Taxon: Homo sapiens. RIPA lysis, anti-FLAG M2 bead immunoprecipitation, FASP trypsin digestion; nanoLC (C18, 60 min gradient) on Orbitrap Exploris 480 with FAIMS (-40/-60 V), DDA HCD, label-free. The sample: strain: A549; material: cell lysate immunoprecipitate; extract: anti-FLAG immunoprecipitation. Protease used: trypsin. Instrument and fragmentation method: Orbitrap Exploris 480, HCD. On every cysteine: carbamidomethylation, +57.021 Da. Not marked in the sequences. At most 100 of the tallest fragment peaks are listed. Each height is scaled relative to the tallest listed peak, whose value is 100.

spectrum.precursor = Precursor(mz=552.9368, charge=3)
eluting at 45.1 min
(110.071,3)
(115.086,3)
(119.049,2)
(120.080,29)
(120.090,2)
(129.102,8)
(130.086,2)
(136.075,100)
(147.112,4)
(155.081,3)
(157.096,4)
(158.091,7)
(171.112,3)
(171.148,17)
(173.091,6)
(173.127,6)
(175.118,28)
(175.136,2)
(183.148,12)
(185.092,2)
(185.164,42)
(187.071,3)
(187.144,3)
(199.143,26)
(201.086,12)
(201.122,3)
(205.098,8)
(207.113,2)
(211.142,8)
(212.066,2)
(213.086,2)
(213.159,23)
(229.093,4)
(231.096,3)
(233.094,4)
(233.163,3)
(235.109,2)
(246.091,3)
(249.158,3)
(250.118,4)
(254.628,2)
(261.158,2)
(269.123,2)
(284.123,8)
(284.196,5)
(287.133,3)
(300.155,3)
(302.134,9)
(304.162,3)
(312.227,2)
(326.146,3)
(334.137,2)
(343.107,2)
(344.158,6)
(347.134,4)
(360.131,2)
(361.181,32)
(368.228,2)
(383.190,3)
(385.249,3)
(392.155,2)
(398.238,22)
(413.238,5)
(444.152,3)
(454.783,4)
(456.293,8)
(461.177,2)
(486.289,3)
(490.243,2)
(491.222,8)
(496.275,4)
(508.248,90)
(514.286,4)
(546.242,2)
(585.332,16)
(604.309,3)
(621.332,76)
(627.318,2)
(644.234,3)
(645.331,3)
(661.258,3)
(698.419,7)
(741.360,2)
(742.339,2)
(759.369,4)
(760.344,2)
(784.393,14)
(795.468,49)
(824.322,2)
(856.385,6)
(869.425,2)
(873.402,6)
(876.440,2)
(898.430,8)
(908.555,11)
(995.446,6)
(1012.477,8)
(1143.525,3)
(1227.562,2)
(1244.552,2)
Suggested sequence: IVAETMNNYLFGER, 99%
Bond coverage: 12 of 13
Protein match: MKI67 FHA domain-interacting nucleolar phosphoprotein (NIFK, Q9BYG3)
Residues the ladder does not order: I1-V2
Annotated peaks: 120.080 (imm. F) | 136.075 (imm. Y) | 158.091 (y1-NH3) | 171.112 (VA internal) | 173.091 (AE-CO internal) | 175.118 (y1) | 185.164 (a2) | 187.071 (GE internal) | 201.086 (AE internal) | 205.098 (TM-CO internal) | 213.086 (ET-H2O internal) | 213.159 (b2) | 229.093 (NN internal) | 231.096 (ET internal) | 233.094 (TM internal) | 233.163 (LF-CO internal) | 246.091 (MN internal) | 254.628 (y4^2) | 261.158 (LF internal) | 284.123 (AET-H2O internal) | 284.196 (b3) | 287.133 (y2-NH3) | 300.155 (VAE internal) | 302.134 (AET internal) | 304.162 (y2) | 334.137 (FGE internal) | 344.158 (y3-NH3) | 347.134 (TMN internal) | 360.131 (MNN internal) | 361.181 (y3) | 392.155 (NNY internal) | 413.238 (b4) | 461.177 (TMNN internal) | 486.289 (a5) | 490.243 (y4-H2O) | 491.222 (y4-NH3) | 496.275 (b5-H2O) | 508.248 (y4) | 514.286 (b5) | 604.309 (y5-NH3) | 621.332 (y5) | 627.318 (b6-H2O) | 645.331 (b6) | 741.360 (b7-H2O) | 742.339 (b7-NH3) | 759.369 (b7) | 784.393 (y6) | 856.385 (b8-NH3) | 873.402 (b8) | 898.430 (y7) | 995.446 (y8-NH3) | 1012.477 (y8) | 1143.525 (y9) | 1244.552 (y10)
Probably mixed in: VVLPIEAPIR (2+, m/z 553.85): 199.143 (b2) | 312.227 (b3) | 456.293 (y4) | 585.332 (y5) | 698.419 (y6) | 795.468 (y7) | 908.555 (y8)